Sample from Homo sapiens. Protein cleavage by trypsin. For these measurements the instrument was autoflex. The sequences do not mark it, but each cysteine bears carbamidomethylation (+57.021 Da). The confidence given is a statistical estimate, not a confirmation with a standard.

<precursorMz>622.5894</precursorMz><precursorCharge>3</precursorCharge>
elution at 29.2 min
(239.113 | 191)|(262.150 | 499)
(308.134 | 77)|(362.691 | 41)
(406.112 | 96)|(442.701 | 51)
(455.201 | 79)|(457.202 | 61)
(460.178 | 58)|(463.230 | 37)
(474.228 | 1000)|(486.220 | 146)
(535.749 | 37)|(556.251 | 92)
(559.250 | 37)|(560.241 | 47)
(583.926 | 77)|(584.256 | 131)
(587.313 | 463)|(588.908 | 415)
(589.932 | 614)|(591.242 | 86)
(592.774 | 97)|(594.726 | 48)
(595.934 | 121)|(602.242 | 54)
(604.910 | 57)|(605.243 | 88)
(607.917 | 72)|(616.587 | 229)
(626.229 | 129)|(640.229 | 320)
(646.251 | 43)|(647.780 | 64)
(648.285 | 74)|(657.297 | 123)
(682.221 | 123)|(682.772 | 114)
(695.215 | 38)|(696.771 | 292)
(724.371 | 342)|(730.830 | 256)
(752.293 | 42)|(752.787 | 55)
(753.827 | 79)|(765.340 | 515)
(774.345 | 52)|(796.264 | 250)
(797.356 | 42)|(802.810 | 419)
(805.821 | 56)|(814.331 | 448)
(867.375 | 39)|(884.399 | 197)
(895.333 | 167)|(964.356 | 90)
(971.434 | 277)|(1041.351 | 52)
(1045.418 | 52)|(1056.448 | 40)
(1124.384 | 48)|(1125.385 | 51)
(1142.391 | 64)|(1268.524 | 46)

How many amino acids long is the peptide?
Its length is 15 residues.

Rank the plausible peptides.
THS[+79.9663]FENVSCHLPDSR
Probability correct: 99%
Close rivals: -

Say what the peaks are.
b2 = 239.11, y2 = 262.15, b3-H3PO4 = 308.13, y6++ = 362.69, b3 = 406.11, y7++ = 442.70, b4-H3PO4 = 455.20, y4-NH3 = 457.20, internal HLPD = 463.23, y4 = 474.23, y8++ = 486.22, y9++ = 535.75, y5 = 587.31, y14+++ = 588.91, p-H3PO4+++ = 589.93, b10-H3PO4++ = 591.24, y10++ = 592.77, p-H2O+++ = 616.59, b10++ = 640.23, b11-H3PO4++ = 647.78, y11-H2O++ = 648.29, y11++ = 657.30, b5 = 682.22, b11++ = 696.77, y6 = 724.37, y12++ = 730.83, b13-H3PO4++ = 753.83, y13-H3PO4++ = 765.34, b6 = 796.26, b7-H3PO4 = 797.36, b13++ = 802.81, y13-NH3++ = 805.82, y13++ = 814.33, y7-NH3 = 867.38, y7 = 884.40, b7 = 895.33, b8-H2O = 964.36, y8 = 971.43, b9-H2O = 1124.38, b9-H2O isotope = 1125.39, b9 = 1142.39